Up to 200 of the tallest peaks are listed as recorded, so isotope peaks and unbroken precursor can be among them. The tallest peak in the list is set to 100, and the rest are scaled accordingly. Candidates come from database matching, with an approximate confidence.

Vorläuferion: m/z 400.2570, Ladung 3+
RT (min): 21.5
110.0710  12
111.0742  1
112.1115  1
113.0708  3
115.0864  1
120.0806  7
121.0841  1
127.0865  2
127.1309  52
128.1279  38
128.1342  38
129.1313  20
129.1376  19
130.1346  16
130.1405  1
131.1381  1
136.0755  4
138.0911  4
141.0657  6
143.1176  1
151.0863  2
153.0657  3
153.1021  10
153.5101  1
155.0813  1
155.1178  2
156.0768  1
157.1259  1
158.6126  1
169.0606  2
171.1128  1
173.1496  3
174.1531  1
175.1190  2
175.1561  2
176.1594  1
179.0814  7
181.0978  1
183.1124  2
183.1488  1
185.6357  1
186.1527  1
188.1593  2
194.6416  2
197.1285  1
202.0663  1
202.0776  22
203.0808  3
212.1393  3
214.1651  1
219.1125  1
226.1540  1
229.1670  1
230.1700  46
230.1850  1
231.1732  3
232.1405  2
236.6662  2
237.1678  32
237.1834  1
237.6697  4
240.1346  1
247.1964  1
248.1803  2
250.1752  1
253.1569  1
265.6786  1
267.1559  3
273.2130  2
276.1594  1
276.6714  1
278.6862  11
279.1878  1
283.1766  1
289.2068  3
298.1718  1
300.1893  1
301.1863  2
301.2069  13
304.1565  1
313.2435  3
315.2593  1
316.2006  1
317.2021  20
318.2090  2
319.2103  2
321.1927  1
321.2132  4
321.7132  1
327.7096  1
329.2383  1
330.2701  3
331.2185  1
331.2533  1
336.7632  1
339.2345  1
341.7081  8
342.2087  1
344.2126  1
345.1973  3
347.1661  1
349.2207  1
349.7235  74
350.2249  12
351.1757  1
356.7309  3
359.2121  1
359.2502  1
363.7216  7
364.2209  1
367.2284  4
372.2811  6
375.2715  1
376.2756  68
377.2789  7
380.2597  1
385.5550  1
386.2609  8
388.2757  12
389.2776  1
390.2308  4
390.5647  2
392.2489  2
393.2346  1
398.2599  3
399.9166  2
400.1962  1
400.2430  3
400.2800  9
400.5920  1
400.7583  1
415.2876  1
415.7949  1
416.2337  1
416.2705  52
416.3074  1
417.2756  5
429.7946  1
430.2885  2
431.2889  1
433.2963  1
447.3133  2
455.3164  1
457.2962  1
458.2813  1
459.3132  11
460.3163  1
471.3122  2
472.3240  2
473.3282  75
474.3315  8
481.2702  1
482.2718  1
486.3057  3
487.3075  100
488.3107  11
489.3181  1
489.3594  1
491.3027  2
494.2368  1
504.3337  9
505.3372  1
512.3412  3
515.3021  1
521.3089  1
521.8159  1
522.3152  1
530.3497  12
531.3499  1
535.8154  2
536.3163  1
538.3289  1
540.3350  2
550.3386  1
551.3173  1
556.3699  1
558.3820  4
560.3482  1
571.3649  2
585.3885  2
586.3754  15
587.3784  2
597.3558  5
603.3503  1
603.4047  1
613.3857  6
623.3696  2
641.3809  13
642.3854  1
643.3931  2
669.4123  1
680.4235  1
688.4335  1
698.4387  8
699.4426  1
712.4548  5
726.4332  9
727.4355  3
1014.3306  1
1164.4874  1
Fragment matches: 376.2756 y1 | 473.3282 y2 | 237.1678 y2²⁺ | 530.3497 y3 | 265.6786 y3²⁺ | 613.3857 y4 | 712.4548 y5 | 356.7309 y5²⁺ | 392.2489 y6²⁺ | 317.2021 b1 | 416.2705 b2 | 487.3075 b3 | 586.3754 b4 | 669.4123 b5 | 726.4332 b6 | 359.2502 y1-NH3 | 455.3164 y2-H2O | 512.3412 y3-H2O | 398.2599 b2-H2O | 289.2068 a1 | 388.2757 a2 | 459.3132 a3 | 558.3820 a4 | 698.4387 a6 | 113.0708 internal-T(-18.01)G-CO | 127.0865 internal-GP-CO | 141.0657 internal-T(-18.01)G | 143.1176 internal-VA-CO | 155.0813 internal-GP | 155.1178 internal-VT(-18.01)-CO | 171.1128 internal-VA | 183.1124 internal-VT(-18.01) | 240.1346 internal-VT(-18.01)G | 230.1700 cleaved tag | 127.1309 tag reporter | 128.1279 tag reporter | 128.1342 tag reporter | 129.1313 tag reporter | 129.1376 tag reporter | 130.1346 tag reporter | 130.1405 tag reporter | 131.1381 tag reporter | 231.1732 cleaved tag isotope | 237.6697 y2²⁺ isotope | 377.2789 y1 isotope | 389.2776 a2 isotope | 417.2756 b2 isotope | 460.3163 a3 isotope | 474.3315 y2 isotope | 488.3107 b3 isotope | 489.3181 b3 2nd isotope | 531.3499 y3 isotope | 587.3784 b4 isotope | 699.4426 a6 isotope | 727.4355 b6 isotope
Putative peptide: (+229.16)-SVAVT(-18.01)GPK(+229.16) [strong]
Modified residues: a TMT 6/10/11-plex tag on the N-terminus, dehydration on T5 and a TMT 6/10/11-plex tag on K8
Elemental formula: C49[13C]8H97N11[15N]2O14
Backbone bonds with an ion: 7 of 7
Observed mass: 1197.749 Da
Stretches of unproven order: none

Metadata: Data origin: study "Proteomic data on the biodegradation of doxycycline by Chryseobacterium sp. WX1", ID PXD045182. This one is from Chryseobacterium sp. P567. The sample: strain: WX1; material: cells; time: 24 h; medium: doxycycline degradation medium. The proteins underwent trypsin digestion. The measurements used Orbitrap Exploris 480 as the mass spectrometer and HCD for fragmentation.